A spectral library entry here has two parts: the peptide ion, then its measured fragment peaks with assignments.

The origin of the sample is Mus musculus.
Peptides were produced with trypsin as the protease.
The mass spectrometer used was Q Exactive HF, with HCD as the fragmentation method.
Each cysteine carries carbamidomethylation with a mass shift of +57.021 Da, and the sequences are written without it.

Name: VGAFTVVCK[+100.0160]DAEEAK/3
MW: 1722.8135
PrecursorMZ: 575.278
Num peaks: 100
101.072 57
102.056 113 immonium E
110.071 387
116.017 68
117.102 111
120.081 617 immonium F
129.102 475 a2
130.065 119
130.086 294 y1-17
133.043 446 immonium C(cam)
133.086 91
136.076 133
147.113 469 y1
149.023 464
155.117 61
157.097 400 b2
159.078 54
159.091 182
171.149 112
173.128 125
175.119 78
178.064 98
183.113 243
184.097 999
187.071 96
191.117 105
199.144 53
200.139 81 a3
201.087 78
201.123 224 y2-17
205.085 85
216.952 374
218.149 517 y2
221.128 163
228.135 278 b3
231.113 228
240.133 55
249.124 107
256.167 57
258.155 198
259.094 51
260.106 129
276.135 98 internal GAF
277.216 73
280.128 70
282.181 90 internal TVV-18
285.158 54
298.138 59
300.191 56 internal TVV
302.149 119 internal AFT-18
304.672 54
311.170 180
316.114 83 internal DAE
320.160 64 internal AFT
322.154 125
329.182 218 y3-18
330.133 79
330.181 225 internal FTV-18
339.205 72
344.146 91
347.196 234 y3
348.193 95 internal FTV
359.171 388
377.181 115 internal GAFT
389.148 122
405.698 53
410.238 221
413.213 57
415.183 65 internal K[+100.0160]DA
429.250 66
430.245 106
431.229 62
437.181 69
445.153 77 internal DAEE
448.256 70 a5
458.237 453 b5-18
471.723 55
476.244 282 b5
486.267 118
496.227 57
504.175 191 internal CK[+100.0160]D
512.287 111
516.721 66 y8-18(2+)
519.201 51
525.724 202 y8(2+)
530.300 62
547.266 368 y5
550.265 105
557.308 340 b6-18
586.274 102
599.353 62
662.298 658 y6
670.392 63
761.325 72
778.358 99
790.398 73
833.300 61
890.409 216 y7
1050.437 280 y8
1149.505 96 y9
Confidence in the match: confident, 99%

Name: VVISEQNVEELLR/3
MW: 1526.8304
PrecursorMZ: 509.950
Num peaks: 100
100.076 140
101.071 121 immonium Q
102.055 422 immonium E
110.072 755
112.087 62 immonium R-17
115.087 52
116.071 89
120.081 338
127.087 92
129.066 80
129.102 398
130.087 110
131.118 64
133.043 52
133.061 86
136.076 201
141.102 694
145.097 210
147.113 165
155.082 48
156.114 48
157.133 106
158.092 133 y1-17
159.077 50
159.092 117
167.093 54
168.101 58
169.097 65
173.092 107
175.119 999 y1
183.112 170
184.097 766
186.123 91
195.088 72
197.129 89
197.165 47
199.180 157
200.103 64
201.124 59
204.134 48
223.107 68
223.155 121
227.176 72
229.118 62
233.078 265
244.093 127
244.165 84
247.128 51
251.150 107
255.144 86
271.176 176 y2-17
272.171 46
276.064 109
282.181 144
288.203 337 y2
289.669 59
294.145 174
298.674 73
304.674 126
322.142 72
340.150 116 internal VEE-18
341.145 65
351.205 62
357.214 48
358.159 58 internal VEE
375.227 48
379.197 48
379.725 48 y6(2+)
396.224 109
401.286 571 y3
414.236 204
431.262 200
476.273 74
480.247 80
508.240 57
512.319 138 y4-18
524.266 50
525.264 206
530.330 683 y4
532.246 59
541.185 55
542.294 345
573.368 99
613.366 80
620.821 60
624.329 75
641.361 199 y5-18
642.356 55
658.422 152
678.347 58
678.841 55
730.443 51
758.439 378 y6
769.452 51
770.403 96 b7
787.456 245
792.407 56
869.471 120 b8
887.486 210
981.536 68
Confidence in the match: confident, 99%